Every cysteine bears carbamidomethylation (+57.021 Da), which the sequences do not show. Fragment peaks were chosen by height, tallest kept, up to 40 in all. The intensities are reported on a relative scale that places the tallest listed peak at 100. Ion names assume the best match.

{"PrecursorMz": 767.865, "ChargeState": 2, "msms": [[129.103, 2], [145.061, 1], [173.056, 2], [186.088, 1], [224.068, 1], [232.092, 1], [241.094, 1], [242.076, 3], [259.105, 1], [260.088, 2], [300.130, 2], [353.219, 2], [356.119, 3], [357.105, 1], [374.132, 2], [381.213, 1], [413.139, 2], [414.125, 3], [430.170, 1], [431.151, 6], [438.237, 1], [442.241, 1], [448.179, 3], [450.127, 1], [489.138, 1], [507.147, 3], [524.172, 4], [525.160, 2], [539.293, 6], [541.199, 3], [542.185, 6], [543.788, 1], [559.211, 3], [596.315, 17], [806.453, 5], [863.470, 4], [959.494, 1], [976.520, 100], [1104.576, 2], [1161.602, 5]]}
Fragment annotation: 145.061 = a(2); 173.056 = b(2); 186.088 = internal GQ; 232.092 = a(3); 241.094 = internal GSN-H2O; 242.076 = b(3)-H2O; 259.105 = internal GSN; 260.088 = b(3); 300.130 = internal NGQ; 356.119 = b(4)-H2O; 357.105 = b(4)-NH3; 374.132 = b(4); 381.213 = internal P(+15.99)GPI; 413.139 = b(5)-H2O; 414.125 = b(5)-NH3; 431.151 = b(5); 438.237 = internal P(+15.99)GPIG; 442.241 = y(4); 539.293 = y(5); 541.199 = b(6)-H2O; 542.185 = b(6)-NH3; 559.211 = b(6); 596.315 = y(6); 806.453 = y(8); 863.470 = y(9); 959.494 = y(10)-NH3; 976.520 = y(10); 1104.576 = y(11); 1161.602 = y(12)
Ranked matches:
- DGSNGQP(+15.99)GPIGPP(+15.99)GPR	moderate, 70%

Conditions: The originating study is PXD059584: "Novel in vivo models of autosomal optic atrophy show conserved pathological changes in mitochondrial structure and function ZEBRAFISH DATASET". Taxon: Danio rerio. Conditions of this sample: material: larval heads. The protease here was trypsin. Which instrument? Q Exactive. Charge deconvolution was applied to those fragments whose charge was readable.